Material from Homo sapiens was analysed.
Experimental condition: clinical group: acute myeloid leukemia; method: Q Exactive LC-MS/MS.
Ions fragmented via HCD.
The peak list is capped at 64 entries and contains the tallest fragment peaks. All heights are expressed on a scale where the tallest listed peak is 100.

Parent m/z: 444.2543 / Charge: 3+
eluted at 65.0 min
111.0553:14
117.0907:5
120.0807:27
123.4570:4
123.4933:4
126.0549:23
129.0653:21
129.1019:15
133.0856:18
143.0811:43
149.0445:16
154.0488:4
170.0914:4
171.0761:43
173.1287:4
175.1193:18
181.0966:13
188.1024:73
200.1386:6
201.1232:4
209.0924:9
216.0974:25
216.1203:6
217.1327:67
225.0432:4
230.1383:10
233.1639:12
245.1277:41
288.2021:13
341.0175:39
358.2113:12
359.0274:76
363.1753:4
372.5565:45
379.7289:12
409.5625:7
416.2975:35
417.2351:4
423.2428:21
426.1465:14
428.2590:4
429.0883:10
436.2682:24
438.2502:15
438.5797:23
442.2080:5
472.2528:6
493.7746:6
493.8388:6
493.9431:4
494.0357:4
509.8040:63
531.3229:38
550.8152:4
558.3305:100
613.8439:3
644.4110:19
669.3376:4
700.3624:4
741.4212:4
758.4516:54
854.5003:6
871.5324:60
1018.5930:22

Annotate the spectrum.
175.1193 = y1 +R, 288.2021 = y2 +L, 416.2975 = y3 +K, 531.3229 = y4 +D, 644.4110 = y5 +I, 758.4516 = y6 +N, 379.7289 = y6(2+), 871.5324 = y7 +L, 436.2682 = y7(2+), 1018.5930 = y8 +F, 509.8040 = y8(2+), 558.3305 = y9(2+) +P, 372.5565 = y9(3+), 216.0974 = b2 +NT, 200.1386 = y3-NH3(2+), 741.4212 = y6-NH3, 854.5003 = y7-NH3, 442.2080 = b4-H2O, 669.3376 = b6-H2O, 188.1024 = a2, 438.2502 = prec-H2O(3+), 438.5797 = prec-NH3(3+), 217.1327 = internal PF-CO, 245.1277 = internal PF, 358.2113 = internal PFL, 472.2528 = internal PFLN, 700.3624 = internal PFLNID, 120.0807 = F immonium

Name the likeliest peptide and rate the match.
NTPFLNIDKLR (confident, 99%)